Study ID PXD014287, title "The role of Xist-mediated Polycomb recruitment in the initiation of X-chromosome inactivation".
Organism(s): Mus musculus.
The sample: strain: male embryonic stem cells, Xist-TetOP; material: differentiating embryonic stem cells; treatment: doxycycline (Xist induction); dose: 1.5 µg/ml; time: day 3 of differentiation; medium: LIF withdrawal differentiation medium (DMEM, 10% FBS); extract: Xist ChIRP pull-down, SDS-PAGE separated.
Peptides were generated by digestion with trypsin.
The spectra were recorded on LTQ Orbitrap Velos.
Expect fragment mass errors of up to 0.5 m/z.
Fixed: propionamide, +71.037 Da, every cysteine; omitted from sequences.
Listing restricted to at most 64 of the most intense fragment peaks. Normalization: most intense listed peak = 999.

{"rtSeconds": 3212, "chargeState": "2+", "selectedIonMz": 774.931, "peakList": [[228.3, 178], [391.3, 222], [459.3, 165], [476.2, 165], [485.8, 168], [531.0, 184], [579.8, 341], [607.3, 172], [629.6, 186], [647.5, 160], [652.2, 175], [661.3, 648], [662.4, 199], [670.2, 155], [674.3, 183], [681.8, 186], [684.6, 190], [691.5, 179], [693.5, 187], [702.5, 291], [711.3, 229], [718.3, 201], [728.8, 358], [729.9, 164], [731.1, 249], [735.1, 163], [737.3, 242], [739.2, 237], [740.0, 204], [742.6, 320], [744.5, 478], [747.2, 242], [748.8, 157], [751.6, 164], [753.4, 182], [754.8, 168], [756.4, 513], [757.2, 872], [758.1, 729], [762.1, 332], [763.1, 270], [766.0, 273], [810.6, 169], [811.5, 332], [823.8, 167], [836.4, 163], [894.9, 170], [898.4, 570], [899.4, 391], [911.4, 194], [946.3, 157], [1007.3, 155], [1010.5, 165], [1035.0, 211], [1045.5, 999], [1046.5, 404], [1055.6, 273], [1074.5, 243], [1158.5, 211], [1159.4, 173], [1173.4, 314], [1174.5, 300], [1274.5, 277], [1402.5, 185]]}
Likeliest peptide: LNYIFSHAQVTKK - 99%
Modified residues: none
Formula: C72H113N19O19
Calculated mass: 1547.8460 Da
Intensity explained: 34%
Bond coverage: 11 of 12
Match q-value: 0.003
Precursor neutral mass: 1547.847 Da
Cleavage: one end was not made by the enzyme
Labelled peaks:
y6	674.3
y7	811.5
y8	898.4
y9	1045.5
y10	1158.5
y10++	579.8
y11++	661.3
y12++	718.3
b8	946.3
b9	1074.5
b10	1173.4
b11	1274.5
a4	476.2
parent-H2O++	766.0
y8 13C	899.4
y9 13C	1046.5
y10 13C	1159.4